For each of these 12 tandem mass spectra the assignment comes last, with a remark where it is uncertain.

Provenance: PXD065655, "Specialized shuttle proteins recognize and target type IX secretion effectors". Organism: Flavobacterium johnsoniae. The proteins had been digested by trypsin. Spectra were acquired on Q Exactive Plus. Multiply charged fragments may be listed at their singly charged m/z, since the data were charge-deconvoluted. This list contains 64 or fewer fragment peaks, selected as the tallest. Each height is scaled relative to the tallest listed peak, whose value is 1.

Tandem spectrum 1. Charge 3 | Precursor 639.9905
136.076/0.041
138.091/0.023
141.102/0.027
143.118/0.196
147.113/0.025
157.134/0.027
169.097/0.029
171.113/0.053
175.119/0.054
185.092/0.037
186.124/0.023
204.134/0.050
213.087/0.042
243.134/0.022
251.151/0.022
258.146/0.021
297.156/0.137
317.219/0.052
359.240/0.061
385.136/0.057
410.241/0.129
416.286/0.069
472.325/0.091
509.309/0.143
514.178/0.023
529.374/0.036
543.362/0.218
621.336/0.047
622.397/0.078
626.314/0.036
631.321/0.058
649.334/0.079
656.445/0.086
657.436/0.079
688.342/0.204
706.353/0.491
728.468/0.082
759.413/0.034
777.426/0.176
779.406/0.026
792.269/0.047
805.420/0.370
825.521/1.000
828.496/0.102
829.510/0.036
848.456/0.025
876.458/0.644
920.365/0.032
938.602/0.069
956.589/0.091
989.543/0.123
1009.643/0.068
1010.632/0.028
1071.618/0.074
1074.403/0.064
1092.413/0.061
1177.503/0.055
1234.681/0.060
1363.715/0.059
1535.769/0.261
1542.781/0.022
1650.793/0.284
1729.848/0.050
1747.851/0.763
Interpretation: AVPDGDEYDKD(+57.02)IALAIR
Probability correct: 0.75
Neutral mass: 1916.950 Da
Peak identities: y1 (175.119) | y3 (359.240) | y4 (472.325) | y5 (543.362) | y6 (656.445) | y7 (828.496) | y8 (956.589) | y9 (1071.618) | y10 (1234.681) | y11 (1363.715) | y13 (1535.769) | y14 (1650.793) | y15 (1747.851) | b2 (171.113) | y15-H2O (1729.848) | a2 (143.118) | internal PDGD (385.136) | internal PDGDE (514.178) | immonium Y (136.076)

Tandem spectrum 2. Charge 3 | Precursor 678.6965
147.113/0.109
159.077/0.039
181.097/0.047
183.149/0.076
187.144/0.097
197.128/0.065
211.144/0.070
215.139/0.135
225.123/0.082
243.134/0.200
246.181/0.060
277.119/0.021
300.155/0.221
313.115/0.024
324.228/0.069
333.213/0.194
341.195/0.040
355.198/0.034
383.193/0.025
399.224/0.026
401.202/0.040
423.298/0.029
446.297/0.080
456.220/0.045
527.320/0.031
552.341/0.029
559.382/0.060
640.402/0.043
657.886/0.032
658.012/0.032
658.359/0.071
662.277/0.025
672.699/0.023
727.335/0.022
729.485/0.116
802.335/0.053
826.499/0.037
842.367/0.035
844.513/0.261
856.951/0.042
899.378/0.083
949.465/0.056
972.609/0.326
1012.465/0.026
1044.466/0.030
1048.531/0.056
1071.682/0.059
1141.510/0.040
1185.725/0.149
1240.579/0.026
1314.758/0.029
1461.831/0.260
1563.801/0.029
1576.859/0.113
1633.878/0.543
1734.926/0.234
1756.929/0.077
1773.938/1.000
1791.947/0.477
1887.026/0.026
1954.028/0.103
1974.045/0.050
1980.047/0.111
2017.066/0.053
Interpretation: (+27.99)-TLGTGDFENVKDGLLISVK
Probability correct: 0.85
Matched intensity: 75% | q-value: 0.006 | Neutral mass: 2033.068 Da
Peak identities: y1 (147.113) | y2 (246.181) | y3 (333.213) | y4 (446.297) | y5 (559.382) | y7 (729.485) | y8 (844.513) | y9 (972.609) | y10 (1071.682) | y11 (1185.725) | y12 (1314.758) | y12^2+ (657.886) | y13 (1461.831) | y14 (1576.859) | y15 (1633.878) | y16 (1734.926) | y17 (1791.947) | b2 (243.134) | b3 (300.155) | b4 (401.202) | y8-H2O (826.499) | y17-H2O (1773.938) | y18-H2O (1887.026) | b2-H2O (225.123) | b4-H2O (383.193) | b10-H2O (1044.466) | a2 (215.139) | parent-H2O^3+ (672.699) | internal GT (159.077) | internal FE (277.119) | internal DGLL (399.224)

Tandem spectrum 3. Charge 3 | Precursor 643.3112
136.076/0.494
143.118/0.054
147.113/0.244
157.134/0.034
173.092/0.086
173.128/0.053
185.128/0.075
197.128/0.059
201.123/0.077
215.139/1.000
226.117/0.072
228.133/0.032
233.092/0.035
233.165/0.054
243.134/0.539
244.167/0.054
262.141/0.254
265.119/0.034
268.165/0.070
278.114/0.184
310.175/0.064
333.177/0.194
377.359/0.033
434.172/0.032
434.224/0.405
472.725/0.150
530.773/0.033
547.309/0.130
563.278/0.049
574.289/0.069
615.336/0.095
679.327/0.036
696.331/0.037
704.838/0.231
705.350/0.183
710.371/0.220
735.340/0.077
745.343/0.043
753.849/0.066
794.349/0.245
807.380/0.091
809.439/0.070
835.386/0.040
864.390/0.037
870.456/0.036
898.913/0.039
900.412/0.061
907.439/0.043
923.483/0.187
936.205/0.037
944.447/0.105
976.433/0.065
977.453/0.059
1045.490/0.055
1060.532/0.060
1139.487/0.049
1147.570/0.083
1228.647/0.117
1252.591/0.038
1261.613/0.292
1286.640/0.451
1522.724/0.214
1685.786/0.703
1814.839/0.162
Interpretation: unassigned
Neutral mass: 1926.912 Da

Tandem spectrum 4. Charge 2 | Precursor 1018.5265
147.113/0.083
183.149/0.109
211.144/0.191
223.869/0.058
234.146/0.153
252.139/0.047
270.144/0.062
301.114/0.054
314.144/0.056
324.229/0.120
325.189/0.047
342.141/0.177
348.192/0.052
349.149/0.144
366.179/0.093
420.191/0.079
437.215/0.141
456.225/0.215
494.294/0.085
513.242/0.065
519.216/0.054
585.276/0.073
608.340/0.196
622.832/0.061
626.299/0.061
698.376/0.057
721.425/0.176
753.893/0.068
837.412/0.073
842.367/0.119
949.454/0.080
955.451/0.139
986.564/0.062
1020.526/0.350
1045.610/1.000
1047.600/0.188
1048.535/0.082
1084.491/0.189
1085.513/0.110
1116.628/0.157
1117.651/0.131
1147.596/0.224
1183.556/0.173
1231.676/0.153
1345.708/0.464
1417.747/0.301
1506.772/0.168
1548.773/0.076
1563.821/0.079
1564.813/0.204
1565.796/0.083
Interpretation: GGSASIFANN(+0.98)APGGIINFISK
Probability correct: 0.95
Matched intensity: 39% | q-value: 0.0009 | Neutral mass: 2035.038 Da
Peak identities: y1 (147.113) | y2 (234.146) | y4 (494.294) | y5 (608.340) | y6 (721.425) | y10 (1045.610) | y11 (1116.628) | y12 (1231.676) | y13 (1345.708) | y15 (1563.821) | b5-H2O (342.141) | internal ANN(+0.98) (301.114) | internal PGGI (325.189) | internal SIF (348.192)

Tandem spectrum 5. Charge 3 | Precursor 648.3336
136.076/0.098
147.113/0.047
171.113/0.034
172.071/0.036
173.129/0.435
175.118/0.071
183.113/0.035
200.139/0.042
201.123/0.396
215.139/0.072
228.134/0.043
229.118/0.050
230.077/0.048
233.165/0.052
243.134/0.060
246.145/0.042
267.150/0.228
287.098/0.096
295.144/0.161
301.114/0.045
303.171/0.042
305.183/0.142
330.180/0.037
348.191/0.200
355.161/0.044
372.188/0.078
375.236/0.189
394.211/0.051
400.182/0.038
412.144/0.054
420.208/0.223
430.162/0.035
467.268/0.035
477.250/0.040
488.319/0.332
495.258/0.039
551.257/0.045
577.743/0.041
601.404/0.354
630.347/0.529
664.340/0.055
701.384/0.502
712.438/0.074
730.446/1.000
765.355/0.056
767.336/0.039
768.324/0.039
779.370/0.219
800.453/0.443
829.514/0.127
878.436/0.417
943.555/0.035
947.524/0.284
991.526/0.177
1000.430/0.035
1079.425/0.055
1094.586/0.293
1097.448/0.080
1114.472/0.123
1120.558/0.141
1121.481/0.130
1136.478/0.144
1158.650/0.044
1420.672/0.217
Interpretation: GNN(+0.98)LGGDGVTNNVEILTVR
Probability correct: 0.80
Alternatives: GN(+0.98)NLGGDGVTNNVEILTVR, 0.15
Localization is not certain.
Neutral mass: 1941.979 Da
Peak identities (top candidate): y1 (175.118) | y3 (375.236) | y4 (488.319) | y5 (601.404) | y6 (730.446) | y7 (829.514) | y8 (943.555) | y10 (1158.650) | b2 (172.071) | b3 (287.098) | b4 (400.182) | b11 (1000.430) | b12 (1114.472) | y6-H2O (712.438) | b9-H2O (767.336) | b9-NH3 (768.324) | b12-NH3 (1097.448) | a4 (372.188) | internal LGG (228.134) | internal GGD (230.077)

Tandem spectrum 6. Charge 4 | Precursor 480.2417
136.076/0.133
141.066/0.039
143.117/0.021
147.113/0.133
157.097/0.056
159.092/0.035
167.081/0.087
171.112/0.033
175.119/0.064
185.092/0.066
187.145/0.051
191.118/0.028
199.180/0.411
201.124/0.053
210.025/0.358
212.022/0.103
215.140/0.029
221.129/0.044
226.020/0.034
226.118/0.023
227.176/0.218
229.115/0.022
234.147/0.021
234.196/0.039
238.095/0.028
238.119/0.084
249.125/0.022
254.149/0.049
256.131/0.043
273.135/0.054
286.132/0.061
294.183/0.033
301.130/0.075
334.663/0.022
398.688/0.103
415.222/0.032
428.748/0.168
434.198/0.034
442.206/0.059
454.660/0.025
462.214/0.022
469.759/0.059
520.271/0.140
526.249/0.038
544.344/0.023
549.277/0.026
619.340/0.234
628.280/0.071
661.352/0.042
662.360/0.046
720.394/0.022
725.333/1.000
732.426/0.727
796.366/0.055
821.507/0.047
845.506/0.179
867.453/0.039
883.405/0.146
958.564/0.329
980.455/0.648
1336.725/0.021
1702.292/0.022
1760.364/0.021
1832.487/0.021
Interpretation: IDKYVTFAPSAPGHD(+57.02)SR
Probability correct: 0.70
Neutral mass: 1916.938 Da
Peak identities: y1 (175.119) | y3 (434.198) | y4^2+ (286.132) | y5 (628.280) | y6 (725.333) | y7 (796.366) | y7^2+ (398.688) | y8 (883.405) | y8^2+ (442.206) | y9 (980.455) | y10^2+ (526.249) | b2 (229.115) | b4 (520.271) | b5 (619.340) | b6 (720.394) | b7 (867.453) | b8^2+ (469.759) | a2 (201.124) | internal PS-CO (157.097) | internal PS-H2O (167.081) | internal PS (185.092) | internal TF-CO (221.129) | internal APG (226.118) | internal APS-H2O (238.119) | internal TF (249.125) | internal APS (256.131) | immonium Y (136.076)

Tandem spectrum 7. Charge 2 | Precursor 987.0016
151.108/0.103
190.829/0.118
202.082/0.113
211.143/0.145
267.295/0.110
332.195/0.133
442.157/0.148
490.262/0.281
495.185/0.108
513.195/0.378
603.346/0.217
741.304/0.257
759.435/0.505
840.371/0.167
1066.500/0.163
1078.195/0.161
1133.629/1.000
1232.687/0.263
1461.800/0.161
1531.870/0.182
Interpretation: DPN(+0.98)NADLVFNLGVLSANAK
Probability correct: 0.45
Alternatives: DPNN(+0.98)ADLVFNLGVLSANAK, 0.40
Localization is not certain.
Neutral mass: 1971.989 Da
Peak identities (top candidate): y3 (332.195) | y5 (490.262) | y6 (603.346) | y8 (759.435) | y11 (1133.629) | b4 (442.157) | b5 (513.195) | b7 (741.304) | b8 (840.371) | b5-H2O (495.185)

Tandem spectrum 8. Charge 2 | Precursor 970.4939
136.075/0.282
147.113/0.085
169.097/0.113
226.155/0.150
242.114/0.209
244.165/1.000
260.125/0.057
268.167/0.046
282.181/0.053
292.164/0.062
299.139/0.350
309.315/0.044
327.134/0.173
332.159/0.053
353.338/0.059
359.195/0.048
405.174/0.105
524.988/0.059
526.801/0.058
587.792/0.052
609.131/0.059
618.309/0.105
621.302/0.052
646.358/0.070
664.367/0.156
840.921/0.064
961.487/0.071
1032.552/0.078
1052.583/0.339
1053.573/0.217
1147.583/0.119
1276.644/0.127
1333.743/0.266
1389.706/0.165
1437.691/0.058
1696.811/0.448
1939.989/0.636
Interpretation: (+57.02)-TTYKLEDLSTITSADPK
Probability correct: 0.75
Neutral mass: 1938.973 Da
Peak identities: y1 (147.113) | y2 (244.165) | y3 (359.195) | y6 (618.309) | y10 (1032.552) | y11 (1147.583) | y12 (1276.644) | y13 (1389.706) | b2 (260.125) | b5 (664.367) | b15 (1696.811) | y2-H2O (226.155) | b2-H2O (242.114) | b3-H2O (405.174) | b5-H2O (646.358) | parent-H2O^2+ (961.487) | parent (1939.989) | internal YK (292.164) | immonium Y (136.075)

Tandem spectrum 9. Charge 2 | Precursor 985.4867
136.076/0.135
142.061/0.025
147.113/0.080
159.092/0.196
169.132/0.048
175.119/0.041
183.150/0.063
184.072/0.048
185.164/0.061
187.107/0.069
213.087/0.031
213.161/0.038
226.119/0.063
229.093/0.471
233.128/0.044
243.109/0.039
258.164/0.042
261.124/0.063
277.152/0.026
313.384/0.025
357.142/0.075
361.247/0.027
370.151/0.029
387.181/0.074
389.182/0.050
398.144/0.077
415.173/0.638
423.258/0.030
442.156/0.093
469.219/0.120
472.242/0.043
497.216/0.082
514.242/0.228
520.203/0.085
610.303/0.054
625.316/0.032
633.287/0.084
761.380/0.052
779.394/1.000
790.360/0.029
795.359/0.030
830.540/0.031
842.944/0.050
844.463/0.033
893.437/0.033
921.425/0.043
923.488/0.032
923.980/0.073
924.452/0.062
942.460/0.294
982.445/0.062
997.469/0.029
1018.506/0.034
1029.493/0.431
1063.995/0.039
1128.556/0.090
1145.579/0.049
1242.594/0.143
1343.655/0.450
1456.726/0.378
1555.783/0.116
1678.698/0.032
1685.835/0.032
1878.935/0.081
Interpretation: (+57.02)-GNWVLTNVSYPGSDYIK
Probability correct: 0.65
Neutral mass: 1968.959 Da
Peak identities: y1 (147.113) | y3 (423.258) | y5 (625.316) | y7 (779.394) | y8 (942.460) | y9 (1029.493) | y10 (1128.556) | y11 (1242.594) | y12 (1343.655) | y13 (1456.726) | y14 (1555.783) | b2 (229.093) | b3 (415.173) | b4 (514.242) | y7-H2O (761.380) | b3-NH3 (398.144) | b4-NH3 (497.216) | b5-NH3 (610.303) | b8-H2O (923.488) | b8-NH3 (924.452) | a3 (387.181) | internal VL-CO (185.164) | internal VS (187.107) | internal VL (213.161) | internal YP-CO (233.128) | internal YP (261.124) | internal PGSD (357.142) | internal PGSDY (520.203) | internal PGSDYI (633.287) | immonium Y (136.076) | immonium W (159.092)

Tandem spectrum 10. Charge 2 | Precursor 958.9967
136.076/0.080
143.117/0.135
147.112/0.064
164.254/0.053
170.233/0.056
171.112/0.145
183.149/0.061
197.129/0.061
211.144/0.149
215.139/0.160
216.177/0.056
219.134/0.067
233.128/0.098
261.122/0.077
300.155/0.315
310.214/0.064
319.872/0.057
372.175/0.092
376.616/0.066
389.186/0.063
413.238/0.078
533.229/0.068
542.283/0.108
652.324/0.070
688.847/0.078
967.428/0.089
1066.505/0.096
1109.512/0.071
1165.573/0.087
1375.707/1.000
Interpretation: AVELEPLVVE(+57.02)ELGDYGK
Probability correct: 0.35
Alternatives: AVELEPLVVEE(+57.02)LGDYGK, 0.35; AVELEPLVVEELGD(+57.02)YGK, 0.05
Localization is not certain.
Neutral mass: 1915.979 Da
Peak identities (top candidate): y1 (147.112) | y6 (652.324) | y8 (967.428) | y9 (1066.505) | y10 (1165.573) | y12 (1375.707) | b2 (171.112) | b3 (300.155) | b4 (413.238) | b5 (542.283) | a2 (143.117) | internal PL-CO (183.149) | internal PL (211.144) | internal PLV (310.214) | internal ELE (372.175) | immonium Y (136.076)

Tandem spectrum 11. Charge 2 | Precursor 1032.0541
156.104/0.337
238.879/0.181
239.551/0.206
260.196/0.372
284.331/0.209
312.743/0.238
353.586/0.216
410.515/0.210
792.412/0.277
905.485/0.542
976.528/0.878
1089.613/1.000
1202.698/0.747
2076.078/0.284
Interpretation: YNN(+0.98)GANLLLLAISSDKDLK
Probability correct: 0.60
Alternatives: YN(+0.98)NGANLLLLAISSDKDLK, 0.15; YNNGAN(+0.98)LLLLAISSDKDLK, 0.15
Neutral mass: 2062.094 Da
Peak identities (top candidate): y2 (260.196) | y7 (792.412) | y8 (905.485) | y9 (976.528) | y10 (1089.613) | y11 (1202.698)

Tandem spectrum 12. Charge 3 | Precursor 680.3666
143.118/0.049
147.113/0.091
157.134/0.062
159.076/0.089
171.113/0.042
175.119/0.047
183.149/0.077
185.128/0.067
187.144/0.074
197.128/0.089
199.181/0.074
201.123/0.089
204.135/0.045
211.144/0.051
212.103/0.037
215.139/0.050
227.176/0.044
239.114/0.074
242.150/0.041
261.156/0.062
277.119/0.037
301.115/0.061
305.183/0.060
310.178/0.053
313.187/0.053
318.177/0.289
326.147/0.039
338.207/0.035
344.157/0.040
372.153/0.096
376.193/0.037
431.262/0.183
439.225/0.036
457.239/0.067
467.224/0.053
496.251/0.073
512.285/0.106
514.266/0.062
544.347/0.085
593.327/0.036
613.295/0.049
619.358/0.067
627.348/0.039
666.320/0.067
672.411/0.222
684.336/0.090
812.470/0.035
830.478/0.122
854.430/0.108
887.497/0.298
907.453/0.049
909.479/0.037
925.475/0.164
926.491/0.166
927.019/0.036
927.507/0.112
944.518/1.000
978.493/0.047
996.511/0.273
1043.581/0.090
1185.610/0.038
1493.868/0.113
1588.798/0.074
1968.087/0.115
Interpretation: GGN(+0.98)AALGAAIGAAVGGGTGALIGNK
Probability correct: 0.95
Matched intensity: 66% | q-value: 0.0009 | Neutral mass: 2038.078 Da
Peak identities: y1 (147.113) | y2 (261.156) | y3 (318.177) | y4 (431.262) | y5 (544.347) | y7 (672.411) | y9 (830.478) | y10 (887.497) | y11 (944.518) | y12 (1043.581) | y14^2+ (593.327) | b4 (301.115) | b5 (372.153) | b8 (613.295) | b9 (684.336) | b11 (854.430) | b12 (925.475) | b13 (996.511) | y9-H2O (812.470) | b6-H2O (467.224) | b9-H2O (666.320) | b13-H2O (978.493) | a5 (344.157) | internal LG-CO (143.118) | internal AL-CO (157.134) | internal GT (159.076) | internal LG (171.113) | internal AL (185.128) | internal LI-CO (199.181) | internal LI (227.176) | internal ALG (242.150) | internal AALG (313.187)